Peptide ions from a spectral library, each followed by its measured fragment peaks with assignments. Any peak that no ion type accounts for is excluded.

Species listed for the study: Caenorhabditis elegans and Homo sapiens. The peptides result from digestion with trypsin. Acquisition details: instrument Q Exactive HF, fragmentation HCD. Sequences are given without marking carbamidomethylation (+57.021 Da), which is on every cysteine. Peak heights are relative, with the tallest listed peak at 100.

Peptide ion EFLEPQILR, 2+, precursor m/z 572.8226
84.0451 [5] E-18 immonium
86.0970 [100] L/I immonium
102.0555 [16] a1
120.0811 [23] F immonium
175.1193 [16] y1
215.1393 [9] internal-LE-28
226.1195 [9] internal-PQ
243.1339 [17] internal-LE
249.1235 [38] a2
259.1087 [7] b2-18
277.1181 [20] b2
288.2025 [6] y2
313.7026 [18] y5^2
339.2039 [6] internal-PQI
372.1905 [5] b3-18
626.3992 [81] y5
737.4327 [6] y6-18
755.4396 [12] y6
868.5266 [17] y7
Reliability: 0.99

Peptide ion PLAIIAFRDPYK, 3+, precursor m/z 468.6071
120.0811 [9] F immonium
129.1024 [26] y1-18
130.0865 [31] y1-17
136.0759 [17] Y immonium
147.1129 [40] y1
157.1337 [45] internal-LA-28
183.1494 [100] a2
185.1285 [38] internal-LA
199.1808 [9] internal-II-28
211.1443 [38] b2
227.1755 [4] internal-II
233.1285 [25] internal-PY-28
261.1236 [12] internal-PY
282.1812 [28] b3
298.2123 [16] internal-LAI
310.1761 [20] y2
367.2709 [6] a4
395.2653 [8] b4
407.2291 [43] y3
490.2408 [11] internal-AFRD
505.2776 [7] y8^2
597.3386 [6] y10^2
825.4280 [12] y6
879.4409 [4] y7-17
896.4644 [34] y7
1009.5482 [28] y8
1122.6281 [4] y9
Reliability: 0.99

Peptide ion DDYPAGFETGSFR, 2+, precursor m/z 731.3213
102.0554 [5] E immonium
120.0812 [14] F immonium
131.0817 [6] internal-TG-28
136.0758 [100] Y immonium
141.1025 [19] internal-PA-28
159.0770 [6] internal-TG
169.0974 [16] internal-PA
175.1192 [16] y1
203.0666 [5] a2
226.1186 [9] internal-PAG
231.0612 [12] b2
466.2458 [6] y4
534.7610 [16] y10^2
567.2895 [14] y5
696.3319 [13] y6
843.4050 [7] y7
900.4223 [27] y8
971.4599 [24] y9
1068.5135 [35] y10
Reliability: 0.99

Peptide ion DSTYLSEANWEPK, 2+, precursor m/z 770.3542
129.1026 [25] y1-18
130.0865 [14] y1-17
136.0759 [85] Y immonium
147.1129 [29] y1
159.0922 [11] W immonium
175.0720 [9] a2
185.0559 [10] b2-18
201.1230 [10] internal-LS
226.1547 [11] y2-18
237.1231 [29] internal-TY-28
244.1657 [80] y2
265.1183 [15] internal-TY
286.1035 [100] b3-18
304.1140 [27] b3
355.1976 [36] y3-18
373.2083 [11] y3
402.1617 [9] internal-SEAN
449.1664 [26] b4-18
673.3361 [11] y5
744.3709 [19] y6
873.4138 [12] y7
960.4453 [47] y8
1073.5256 [29] y9
Reliability: 0.99

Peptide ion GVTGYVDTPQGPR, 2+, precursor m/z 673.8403
112.0874 [8] R-17 immonium
129.1027 [18] a2
136.0758 [18] Y immonium
157.0972 [8] b2
158.0926 [4] y1-17
173.1288 [9] internal-VT-28
175.1194 [13] y1
201.1236 [20] internal-VT
255.1452 [100] y2-17
272.1718 [25] y2
297.1564 [5] b4-18
322.1397 [8] internal-TGY
554.3054 [8] y5
770.3809 [19] y7
869.4498 [15] y8
1089.5360 [6] y10
Reliability: 0.99